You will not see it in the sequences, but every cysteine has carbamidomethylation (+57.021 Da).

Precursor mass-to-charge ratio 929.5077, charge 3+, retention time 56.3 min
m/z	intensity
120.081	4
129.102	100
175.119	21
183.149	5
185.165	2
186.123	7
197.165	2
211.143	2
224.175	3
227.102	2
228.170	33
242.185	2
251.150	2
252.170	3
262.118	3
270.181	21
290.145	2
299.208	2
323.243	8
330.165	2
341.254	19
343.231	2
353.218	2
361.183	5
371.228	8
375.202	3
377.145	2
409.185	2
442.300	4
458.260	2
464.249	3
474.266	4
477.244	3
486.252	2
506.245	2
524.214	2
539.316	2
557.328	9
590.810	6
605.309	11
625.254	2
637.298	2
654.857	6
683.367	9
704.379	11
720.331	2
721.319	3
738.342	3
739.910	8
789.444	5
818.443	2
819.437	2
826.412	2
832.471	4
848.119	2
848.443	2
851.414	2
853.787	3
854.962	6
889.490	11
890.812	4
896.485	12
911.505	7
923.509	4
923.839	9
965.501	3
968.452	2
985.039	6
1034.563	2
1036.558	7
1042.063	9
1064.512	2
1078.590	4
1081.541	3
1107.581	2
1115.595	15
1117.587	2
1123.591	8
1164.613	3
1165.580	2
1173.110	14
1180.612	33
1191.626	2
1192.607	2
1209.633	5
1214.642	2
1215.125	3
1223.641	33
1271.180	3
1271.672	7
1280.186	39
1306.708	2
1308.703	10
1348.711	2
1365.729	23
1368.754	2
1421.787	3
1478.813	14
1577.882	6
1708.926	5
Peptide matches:
1) VKLTDFNFLMVLGKGSFGKVMLADR (0.99)
Modified residues: none
Chemical formula: C128H208N32O33S2
Calculated mass: 2785.5023 Da
Mass error: -0.4 ppm
Share of listed intensity explained: 75%
Cleavages seen: 23 of 24
Protein match: Protein kinase C alpha type (PRKCA, P17252)
Position in protein: 334-358
Order not shown by the fragments: F6-N7
Marked peaks:
1280.19,y23²⁺
1180.61,y11
1223.64,y22²⁺
228.17,b2
1365.73,y13
175.12,y1
270.18,internal VLG
341.25,b3
1115.60,y20²⁺
1173.11,y21²⁺
1478.81,b13
896.49,y24³⁺
889.49,y8
704.38,y6
605.31,y5
1308.70,b11
683.37,y13²⁺
1042.06,b19²⁺
557.33,b5
923.84,p-NH3³⁺
739.91,b13²⁺
1123.59,y10
323.24,b3-H2O
1036.56,y9
911.51,y17²⁺
1271.67,y23-NH3²⁺
186.12,internal GK
1577.88,y15
985.04,y18²⁺
590.81,y11²⁺
854.96,y16²⁺
654.86,b11²⁺
789.44,y15²⁺
1209.63,b10
1708.93,y16
361.18,y3
474.27,y4
832.47,y7
923.51,p-H2O³⁺
1078.59,b9
120.08,imm F
442.30,b4
1215.13,y22-NH3²⁺
1271.18,y23-H2O²⁺
1421.79,b12
262.12,internal FN
375.20,internal NFL
965.50,b8
853.79,y23³⁺
211.14,b2-NH3
299.21,internal LGK
330.17,internal LTD
1192.61,b10-NH3
1306.71,b24²⁺
524.21,internal DFNF
377.15,internal DFN
458.26,internal KLTD
343.23,internal KLT
290.15,y2
1191.63,b10-H2O
409.19,internal FNF
818.44,b7
506.25,internal NFLM
242.19,internal KL
1348.71,y13-NH3
539.32,b5-H2O

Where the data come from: Sample species: Homo sapiens. Proteins were subjected to digestion with trypsin. Fragmentation was done with HCD.